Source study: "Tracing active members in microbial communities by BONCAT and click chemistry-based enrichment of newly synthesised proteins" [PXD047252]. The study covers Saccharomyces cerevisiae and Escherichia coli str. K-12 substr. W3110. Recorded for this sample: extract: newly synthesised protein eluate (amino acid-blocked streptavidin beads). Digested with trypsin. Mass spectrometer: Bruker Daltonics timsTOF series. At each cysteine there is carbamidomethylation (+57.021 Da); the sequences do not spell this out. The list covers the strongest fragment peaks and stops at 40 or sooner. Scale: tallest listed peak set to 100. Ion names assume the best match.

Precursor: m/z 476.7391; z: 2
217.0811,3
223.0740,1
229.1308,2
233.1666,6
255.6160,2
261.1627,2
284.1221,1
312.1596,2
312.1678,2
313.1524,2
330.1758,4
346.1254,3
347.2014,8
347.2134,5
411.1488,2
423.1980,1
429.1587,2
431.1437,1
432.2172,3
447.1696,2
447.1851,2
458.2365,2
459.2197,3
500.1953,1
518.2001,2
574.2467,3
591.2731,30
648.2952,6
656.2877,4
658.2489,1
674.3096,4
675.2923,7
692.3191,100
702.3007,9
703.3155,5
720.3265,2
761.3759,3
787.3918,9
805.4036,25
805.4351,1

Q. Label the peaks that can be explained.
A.
- y3, 347.2014
- y5, 591.2731
- y6, 692.3191
- y7, 805.4036
- b2, 261.1627
- y2-NH3, 229.1308
- y3-NH3, 330.1758
- y4-H2O, 458.2365
- y5-NH3, 574.2467
- y6-H2O, 674.3096
- y6-NH3, 675.2923
- y7-H2O, 787.3918
- b4-H2O, 459.2197
- a2, 233.1666
- TD internal, 217.0811
- TDE internal, 346.1254
- TDET internal, 447.1696

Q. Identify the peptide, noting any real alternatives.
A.
  FLTDETAR - 0.99